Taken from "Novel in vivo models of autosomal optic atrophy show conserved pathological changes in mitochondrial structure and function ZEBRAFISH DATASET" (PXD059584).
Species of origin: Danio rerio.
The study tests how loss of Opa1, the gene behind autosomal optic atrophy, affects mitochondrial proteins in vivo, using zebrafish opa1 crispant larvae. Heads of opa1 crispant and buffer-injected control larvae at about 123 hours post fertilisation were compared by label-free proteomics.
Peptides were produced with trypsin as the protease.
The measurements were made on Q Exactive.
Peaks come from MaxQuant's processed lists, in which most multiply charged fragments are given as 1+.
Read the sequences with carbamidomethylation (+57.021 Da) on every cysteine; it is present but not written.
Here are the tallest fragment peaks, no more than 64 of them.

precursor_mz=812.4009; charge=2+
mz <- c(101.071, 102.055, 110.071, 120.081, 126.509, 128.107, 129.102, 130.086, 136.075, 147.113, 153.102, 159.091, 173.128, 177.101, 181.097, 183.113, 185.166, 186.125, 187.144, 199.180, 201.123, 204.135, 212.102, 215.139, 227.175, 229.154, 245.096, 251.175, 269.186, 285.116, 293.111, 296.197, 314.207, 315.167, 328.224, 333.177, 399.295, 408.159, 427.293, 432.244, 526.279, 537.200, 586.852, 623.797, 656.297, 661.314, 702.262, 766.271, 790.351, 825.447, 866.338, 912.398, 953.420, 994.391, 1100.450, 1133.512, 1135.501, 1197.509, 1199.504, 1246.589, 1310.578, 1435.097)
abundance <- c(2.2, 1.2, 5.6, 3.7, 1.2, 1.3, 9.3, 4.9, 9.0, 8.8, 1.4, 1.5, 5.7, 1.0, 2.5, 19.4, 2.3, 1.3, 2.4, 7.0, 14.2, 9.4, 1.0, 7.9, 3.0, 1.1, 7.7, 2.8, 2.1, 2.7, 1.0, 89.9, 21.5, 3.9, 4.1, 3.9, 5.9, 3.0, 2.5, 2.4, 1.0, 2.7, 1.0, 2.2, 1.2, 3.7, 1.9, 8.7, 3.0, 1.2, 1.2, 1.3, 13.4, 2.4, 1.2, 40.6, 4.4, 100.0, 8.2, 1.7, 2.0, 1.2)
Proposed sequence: VTLLPM(ox)YENDVEGK
Reliability: 0.99
Modifications: oxidation on M6 | Calculated mass: 1622.7862 Da | Mass error: +0.7 ppm | Cleavages seen: 11 of 13 | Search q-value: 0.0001 | Observed mass: 1622.787 Da | Order not shown by the fragments: V1-T2, N9-D10
Peak labels: {"E immonium": 102.055, "y(1)-H2O": 129.102, "y(1)-NH3": 130.086, "Y immonium": 136.075, "y(1)": 147.113, "a(2)": 173.128, "b(2)-H2O": 183.113, "y(2)-H2O": 186.125, "int(TL-CO)": 187.144, "int(LL-CO)": 199.180, "b(2)": 201.123, "y(2)": 204.135, "int(TL)": 215.139, "int(LL)": 227.175, "int(PM(ox))": 245.096, "int(YE)": 293.111, "b(3)-H2O": 296.197, "b(3)": 314.207, "y(3)-H2O": 315.167, "int(TLL)": 328.224, "y(3)": 333.177, "a(4)": 399.295, "int(PM(ox)Y)": 408.159, "b(4)": 427.293, "y(4)": 432.244, "int(PM(ox)YE)": 537.200, "y(6)": 661.314, "int(PM(ox)YEND)": 766.271, "y(7)": 790.351, "y(8)": 953.420, "y(9)": 1100.450, "y(10)-CH4SO": 1133.512, "y(10)": 1197.509, "y(11)-CH4SO": 1246.589}